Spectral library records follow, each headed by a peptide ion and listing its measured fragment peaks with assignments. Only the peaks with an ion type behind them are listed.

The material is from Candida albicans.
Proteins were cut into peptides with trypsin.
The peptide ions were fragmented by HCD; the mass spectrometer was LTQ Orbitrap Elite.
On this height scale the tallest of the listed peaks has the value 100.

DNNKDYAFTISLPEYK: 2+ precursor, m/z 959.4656
1447.7328 ... 11% = y12 M+1
1446.7253 ... 10% = y12
1331.6918 ... 9% = y11
1168.6305 ... 12% = y10
1097.6011 ... 13% = y9
950.5341 ... 10% = y8
736.3937 ... 20% = y6
657.3427 ... 10% = y11-H2O++
587.2456 ... 17% = b5
570.2152 ... 9% = b5-NH3
536.2751 ... 100% = y4
390.1679 ... 13% = internal PEY
310.1782 ... 48% = y2
230.0787 ... 18% = b2
147.1138 ... 23% = y1
136.0764 ... 65% = Imm-Y
130.0872 ... 9% = y1-NH3
129.1032 ... 37% = y1-H2O
120.0816 ... 60% = Imm-F
Chance of being right: 99%

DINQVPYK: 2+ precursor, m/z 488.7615
748.4033 ... 15% = y6
731.3752 ... 4% = y6-NH3
634.3589 ... 2% = y5
617.3375 ... 2% = y5-NH3
506.3007 ... 7% = y4
471.2198 ... 2% = b4
407.2314 ... 52% = y3
389.2211 ... 2% = y3-H2O
343.1639 ... 2% = b3
342.1787 ... 7% = internal NQV
325.1515 ... 2% = b3-H2O
310.1779 ... 10% = y2
292.1669 ... 1% = y2-H2O
261.1250 ... 7% = internal PY
243.1102 ... 21% = internal NQ
233.1299 ... 11% = internal PY-CO
229.1198 ... 7% = b2
228.1355 ... 1% = internal IN
211.1087 ... 1% = b2-H2O
201.1246 ... 100% = a2
197.1292 ... 2% = internal VP
147.1138 ... 11% = y1
136.0766 ... 2% = Imm-Y
130.0874 ... 4% = y1-NH3
129.1032 ... 5% = y1-H2O
Chance of being right: 99%

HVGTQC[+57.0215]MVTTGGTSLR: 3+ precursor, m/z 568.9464
913.4067 ... 12% = b8
891.4955 ... 28% = y9
814.3380 ... 40% = b7
792.4253 ... 100% = y8
691.3784 ... 56% = y7
683.2970 ... 62% = b6
590.3296 ... 84% = y6
533.3094 ... 21% = y5
523.2657 ... 35% = b5
471.2264 ... 18% = y13+++
342.1493 ... 23% = b6++
262.1363 ... 12% = b5++
253.1305 ... 15% = b5-H2O++
237.1363 ... 27% = b2
216.0993 ... 33% = internal TGG
209.1410 ... 27% = a2
201.1245 ... 27% = internal VT
175.1206 ... 47% = y1
173.1296 ... 10% = internal VT-CO
159.0773 ... 11% = internal GT
158.0930 ... 10% = y1-NH3
133.0439 ... 42% = Imm-C(cam)
110.0722 ... 58% = Imm-H
104.0539 ... 77% = Imm-M
101.0719 ... 16% = Imm-Q
Chance of being right: 99%